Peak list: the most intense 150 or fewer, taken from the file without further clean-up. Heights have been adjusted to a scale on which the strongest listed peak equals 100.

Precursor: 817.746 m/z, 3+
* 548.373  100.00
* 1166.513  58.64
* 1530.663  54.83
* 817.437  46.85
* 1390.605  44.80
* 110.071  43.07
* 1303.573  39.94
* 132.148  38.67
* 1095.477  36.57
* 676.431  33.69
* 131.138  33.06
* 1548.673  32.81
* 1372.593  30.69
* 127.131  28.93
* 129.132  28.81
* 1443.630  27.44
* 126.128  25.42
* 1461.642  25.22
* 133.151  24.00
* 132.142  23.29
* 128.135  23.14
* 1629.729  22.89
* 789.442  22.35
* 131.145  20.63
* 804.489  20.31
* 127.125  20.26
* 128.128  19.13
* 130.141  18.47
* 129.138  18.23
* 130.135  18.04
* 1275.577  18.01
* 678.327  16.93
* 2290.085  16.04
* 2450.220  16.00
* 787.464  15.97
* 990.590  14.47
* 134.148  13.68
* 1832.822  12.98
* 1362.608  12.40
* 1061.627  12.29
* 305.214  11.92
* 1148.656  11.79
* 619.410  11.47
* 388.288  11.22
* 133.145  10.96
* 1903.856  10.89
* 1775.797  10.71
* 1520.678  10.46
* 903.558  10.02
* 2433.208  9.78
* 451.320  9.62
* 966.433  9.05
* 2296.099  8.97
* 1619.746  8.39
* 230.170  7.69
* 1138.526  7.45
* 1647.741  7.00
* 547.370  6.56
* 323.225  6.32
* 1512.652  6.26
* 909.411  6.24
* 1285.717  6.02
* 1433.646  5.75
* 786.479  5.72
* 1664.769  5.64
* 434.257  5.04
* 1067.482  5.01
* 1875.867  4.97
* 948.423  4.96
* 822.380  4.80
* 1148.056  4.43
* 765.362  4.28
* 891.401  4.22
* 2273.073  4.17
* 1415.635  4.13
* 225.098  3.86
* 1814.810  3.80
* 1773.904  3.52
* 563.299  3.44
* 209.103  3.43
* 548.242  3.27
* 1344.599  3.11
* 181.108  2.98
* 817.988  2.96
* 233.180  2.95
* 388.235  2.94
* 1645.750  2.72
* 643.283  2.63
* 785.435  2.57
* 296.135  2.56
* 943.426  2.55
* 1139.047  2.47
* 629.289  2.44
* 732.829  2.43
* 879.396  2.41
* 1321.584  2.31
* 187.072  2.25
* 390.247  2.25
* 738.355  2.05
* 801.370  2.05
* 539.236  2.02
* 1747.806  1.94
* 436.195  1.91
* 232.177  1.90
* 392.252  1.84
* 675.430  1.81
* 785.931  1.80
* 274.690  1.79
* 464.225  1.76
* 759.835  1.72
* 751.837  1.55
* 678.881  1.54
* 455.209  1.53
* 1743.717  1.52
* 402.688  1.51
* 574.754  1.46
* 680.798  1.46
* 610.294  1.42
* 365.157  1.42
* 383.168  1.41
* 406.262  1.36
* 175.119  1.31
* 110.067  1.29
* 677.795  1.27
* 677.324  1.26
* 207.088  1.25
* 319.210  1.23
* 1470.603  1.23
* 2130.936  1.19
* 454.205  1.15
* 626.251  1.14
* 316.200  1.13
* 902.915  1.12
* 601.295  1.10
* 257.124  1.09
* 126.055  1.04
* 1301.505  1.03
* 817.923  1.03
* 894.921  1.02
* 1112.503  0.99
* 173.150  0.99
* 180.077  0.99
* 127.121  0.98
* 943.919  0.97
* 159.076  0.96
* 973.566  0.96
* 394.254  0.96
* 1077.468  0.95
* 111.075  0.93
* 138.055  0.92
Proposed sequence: [TMTpro]-EEDSGSGEAHSASVQGAPK[TMTpro]
P(correct): 99%
Competing matches: none in contention
PTMs: a TMTpro tag on the N-terminus and a TMTpro tag on K19 | Theoretical neutral mass: 2450.2171 Da | Explained intensity: 82% | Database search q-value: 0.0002 | Observed mass: 2450.216 Da | Order not fixed by the main ion series: none
Marked peaks:
548.37  y(2)
1166.51  b(9)
1530.66  b(13)-H2O
1390.61  b(11)
110.07  immonium H
1303.57  b(10)
132.15  tag reporter
1095.48  b(8)
676.43  y(4)
131.14  tag reporter
1548.67  b(13)
1372.59  b(11)-H2O
127.13  tag reporter
129.13  tag reporter
1443.63  b(12)-H2O
126.13  tag reporter
1461.64  b(12)
133.15  tag reporter
132.14  tag reporter
128.14  tag reporter
1629.73  b(14)-H2O
131.15  tag reporter
804.49  y(5)
127.13  tag reporter
128.13  tag reporter
130.14  tag reporter
129.14  tag reporter
130.14  tag reporter
1275.58  a(10)
678.33  b(3)
787.46  y(5)-NH3
990.59  y(7)
134.15  tag reporter
1832.82  b(16)
1362.61  a(11)
1061.63  y(8)
305.21  intact tag
1148.66  y(9)
619.41  y(3)
133.15  tag reporter
1903.86  b(17)
1775.80  b(15)
1520.68  a(13)
903.56  y(6)
451.32  y(1)
966.43  b(7)
1619.75  a(14)
1138.53  a(9)
1647.74  b(14)
909.41  b(6)
1285.72  y(10)
1433.65  a(12)
434.26  b(1)
1067.48  a(8)
1875.87  a(17)
948.42  b(7)-H2O
822.38  b(5)
765.36  b(4)
891.40  b(6)-H2O
225.10  internal-HS
1814.81  b(16)-H2O
1773.90  y(16)
563.30  b(2)
209.10  internal-AH
181.11  internal-AH-CO
643.28  b(10)-H2O²⁺
296.14  internal-AHS
943.43  b(17)-H2O²⁺
879.40  b(15)-H2O²⁺
187.07  internal-GE
1747.81  a(15)
274.69  y(2)²⁺
678.88  y(11)²⁺
383.17  internal-HSAS
406.26  a(1)
207.09  internal-HS-H2O
257.12  internal-QGA
127.12  tag reporter
943.92  b(17)-H2O²⁺ iso1
159.08  internal-SA
973.57  y(7)-NH3
1077.47  b(8)-H2O
111.08  immonium H iso1

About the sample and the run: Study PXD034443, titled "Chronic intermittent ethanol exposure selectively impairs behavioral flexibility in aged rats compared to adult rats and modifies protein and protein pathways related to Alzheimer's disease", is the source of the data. Sample source (organism): Rattus norvegicus. Experimental condition: material: hippocampus; time: young adult (8 weeks old at start); tmt mix: ethanol gavage and water gavage rats; fraction: 8. Enzymatic digestion was performed using trypsin. The measurements were made on Q Exactive HF.